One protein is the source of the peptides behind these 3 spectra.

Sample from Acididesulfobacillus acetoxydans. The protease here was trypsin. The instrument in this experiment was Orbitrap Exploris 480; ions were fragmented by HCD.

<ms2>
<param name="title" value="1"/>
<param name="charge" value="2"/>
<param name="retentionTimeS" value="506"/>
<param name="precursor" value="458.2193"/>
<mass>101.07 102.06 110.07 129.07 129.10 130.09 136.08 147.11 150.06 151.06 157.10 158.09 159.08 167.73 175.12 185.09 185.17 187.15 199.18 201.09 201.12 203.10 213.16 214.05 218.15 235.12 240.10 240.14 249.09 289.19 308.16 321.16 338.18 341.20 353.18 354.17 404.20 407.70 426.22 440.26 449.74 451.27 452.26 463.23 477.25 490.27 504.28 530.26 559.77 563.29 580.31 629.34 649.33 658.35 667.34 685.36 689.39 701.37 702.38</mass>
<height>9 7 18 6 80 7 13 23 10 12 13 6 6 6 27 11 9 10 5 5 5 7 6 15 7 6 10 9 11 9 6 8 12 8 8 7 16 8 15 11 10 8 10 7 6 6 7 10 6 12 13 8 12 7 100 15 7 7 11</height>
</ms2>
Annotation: 175.12 is y1 +R, 338.18 is y2 +Y, 451.27 is y3 +I, 580.31 is y4 +E, 667.34 is y5 +S, 407.70 is y6²⁺ +M[Oxidation], 249.09 is b2 +TM[Oxidation], 158.09 is y1-NH3, 321.16 is y2-NH3, 563.29 is y4-NH3, 649.33 is y5-H2O, 185.09 is b2-CH4SO, 426.22 is prec-CH4SO²⁺, 102.06 is immonium E, 136.08 is immonium Y
Call: TM[Oxidation]SEIYR
P(correct): 99%
Next best: nothing close

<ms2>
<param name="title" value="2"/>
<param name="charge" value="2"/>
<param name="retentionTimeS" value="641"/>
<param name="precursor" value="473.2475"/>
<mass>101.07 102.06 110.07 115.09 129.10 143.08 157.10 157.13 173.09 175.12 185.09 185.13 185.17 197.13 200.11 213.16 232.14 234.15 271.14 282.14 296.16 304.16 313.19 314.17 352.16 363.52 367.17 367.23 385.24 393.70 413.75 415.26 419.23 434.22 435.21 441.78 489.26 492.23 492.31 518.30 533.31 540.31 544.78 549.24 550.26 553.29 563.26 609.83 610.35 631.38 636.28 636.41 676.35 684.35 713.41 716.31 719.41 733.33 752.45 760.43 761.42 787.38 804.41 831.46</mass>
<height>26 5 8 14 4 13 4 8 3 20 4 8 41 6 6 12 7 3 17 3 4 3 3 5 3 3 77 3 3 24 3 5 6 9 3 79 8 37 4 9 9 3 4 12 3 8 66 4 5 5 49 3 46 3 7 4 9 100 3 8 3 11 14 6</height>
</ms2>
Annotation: 175.12 is y1 +R, 434.22 is y3 +QM, 549.24 is y4 +D, 636.28 is y5 +S, 733.33 is y6 +P, 367.17 is y6²⁺, 213.16 is b2 +VL, 716.31 is y6-NH3, 185.17 is a2, 101.07 is immonium Q
Call: VLPSDQMR
P(correct): 99%
Next best: nothing close
Probable co-eluting peptide: AAQLAGMER, charge 2, m/z 473.75; its peaks: 143.08 is b2, 271.14 is b3, 304.16 is y2, 492.23 is y4, 563.26 is y5, 676.35 is y6, 804.41 is y7

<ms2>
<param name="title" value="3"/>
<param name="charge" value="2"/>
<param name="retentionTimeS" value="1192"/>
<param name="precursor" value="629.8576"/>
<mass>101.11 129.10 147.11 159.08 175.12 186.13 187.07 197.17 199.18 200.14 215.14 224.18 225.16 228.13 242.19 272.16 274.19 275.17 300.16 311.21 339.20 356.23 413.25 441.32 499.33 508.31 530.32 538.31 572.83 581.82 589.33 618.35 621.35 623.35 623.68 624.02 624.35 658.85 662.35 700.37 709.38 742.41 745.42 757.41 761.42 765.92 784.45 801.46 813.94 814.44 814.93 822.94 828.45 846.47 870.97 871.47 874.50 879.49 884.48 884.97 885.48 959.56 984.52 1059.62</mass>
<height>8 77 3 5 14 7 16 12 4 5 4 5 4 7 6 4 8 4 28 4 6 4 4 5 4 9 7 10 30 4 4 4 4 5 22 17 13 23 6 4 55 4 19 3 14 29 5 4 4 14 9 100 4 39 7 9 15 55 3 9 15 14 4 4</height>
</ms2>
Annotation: 147.11 is y1 +K, 275.17 is y2 +Q, 589.33 is y5 +NTV, 745.42 is y7 +GV, 846.47 is y8 +T, 959.56 is y9 +L, 187.07 is b2 +DA, 300.16 is b3 +L, 885.48 is b9, 129.10 is y1-H2O, 356.23 is y3-H2O, 159.08 is a2, 272.16 is a3, 101.11 is immonium K
Call: DALLTGVNTVQK
P(correct): 99%
Next best: nothing close
Probable co-eluting peptide: SLGKLVETTVGR, charge 2, m/z 630.38; its peaks: 175.12 is y1, 499.33 is b5, 662.35 is y6, 761.42 is y7, 874.50 is y8, 1059.62 is y10

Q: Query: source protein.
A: Beta sliding clamp (DEACI_0452, A0A8S0VVM9).

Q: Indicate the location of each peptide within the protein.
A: DALLTGVNTVQK (8-19), TMSEIYR (198-204), VLPSDQMR (331-338).

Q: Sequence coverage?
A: Covered: 27 of 368 residues = 7%.